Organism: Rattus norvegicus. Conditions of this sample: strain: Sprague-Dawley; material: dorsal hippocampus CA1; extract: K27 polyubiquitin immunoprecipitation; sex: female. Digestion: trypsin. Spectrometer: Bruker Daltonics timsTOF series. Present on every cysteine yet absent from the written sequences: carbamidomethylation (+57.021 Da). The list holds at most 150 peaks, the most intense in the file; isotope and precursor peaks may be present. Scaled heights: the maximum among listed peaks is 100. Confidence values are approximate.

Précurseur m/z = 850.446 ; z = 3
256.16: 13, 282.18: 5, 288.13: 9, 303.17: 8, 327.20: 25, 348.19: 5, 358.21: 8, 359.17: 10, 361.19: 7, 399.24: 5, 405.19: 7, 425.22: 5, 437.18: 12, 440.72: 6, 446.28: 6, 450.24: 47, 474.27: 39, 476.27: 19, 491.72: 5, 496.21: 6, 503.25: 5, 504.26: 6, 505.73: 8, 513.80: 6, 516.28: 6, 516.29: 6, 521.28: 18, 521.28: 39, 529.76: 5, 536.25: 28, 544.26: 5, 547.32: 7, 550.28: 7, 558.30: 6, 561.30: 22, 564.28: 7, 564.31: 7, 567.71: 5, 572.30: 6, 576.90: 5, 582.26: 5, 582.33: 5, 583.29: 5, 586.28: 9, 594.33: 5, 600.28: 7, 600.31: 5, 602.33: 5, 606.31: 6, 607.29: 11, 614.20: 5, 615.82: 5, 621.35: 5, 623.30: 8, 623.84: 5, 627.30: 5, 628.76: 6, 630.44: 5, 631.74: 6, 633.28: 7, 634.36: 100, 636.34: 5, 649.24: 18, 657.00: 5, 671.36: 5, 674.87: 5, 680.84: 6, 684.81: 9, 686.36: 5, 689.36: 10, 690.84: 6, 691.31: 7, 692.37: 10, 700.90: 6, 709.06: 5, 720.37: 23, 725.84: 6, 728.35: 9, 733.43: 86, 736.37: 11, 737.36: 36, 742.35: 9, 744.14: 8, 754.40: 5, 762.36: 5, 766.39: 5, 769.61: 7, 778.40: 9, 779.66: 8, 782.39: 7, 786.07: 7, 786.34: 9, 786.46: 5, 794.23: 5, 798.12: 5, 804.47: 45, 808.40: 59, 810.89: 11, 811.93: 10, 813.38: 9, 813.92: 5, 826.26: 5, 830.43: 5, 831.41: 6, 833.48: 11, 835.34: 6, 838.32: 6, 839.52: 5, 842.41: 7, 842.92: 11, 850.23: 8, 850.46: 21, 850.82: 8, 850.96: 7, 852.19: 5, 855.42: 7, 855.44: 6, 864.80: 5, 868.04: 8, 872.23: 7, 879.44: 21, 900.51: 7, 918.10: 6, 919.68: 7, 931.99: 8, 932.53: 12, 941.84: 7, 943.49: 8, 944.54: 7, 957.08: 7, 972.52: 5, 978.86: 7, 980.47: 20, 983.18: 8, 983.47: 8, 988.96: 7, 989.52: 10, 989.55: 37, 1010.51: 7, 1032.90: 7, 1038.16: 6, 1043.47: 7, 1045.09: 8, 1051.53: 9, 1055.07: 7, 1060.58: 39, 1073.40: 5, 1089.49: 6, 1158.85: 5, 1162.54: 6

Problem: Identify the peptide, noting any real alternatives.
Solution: AAIAFSFFSIFTWAGQAVLAFQR, 99%

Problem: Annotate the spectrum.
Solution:
ion	m/z
b3	256.16
y2	303.17
b4	327.20
internal-TWA	359.17
a5	446.28
y3	450.24
b5	474.27
y4-NH3	504.26
y4	521.28
b6	561.30
y11++	623.84
y5	634.36
y6	733.43
y7	804.47
b8	855.44
y8	932.53
y9-NH3	972.52
y9	989.55
y10	1060.58

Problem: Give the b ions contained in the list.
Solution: b3, b4, b5, b6 and b8.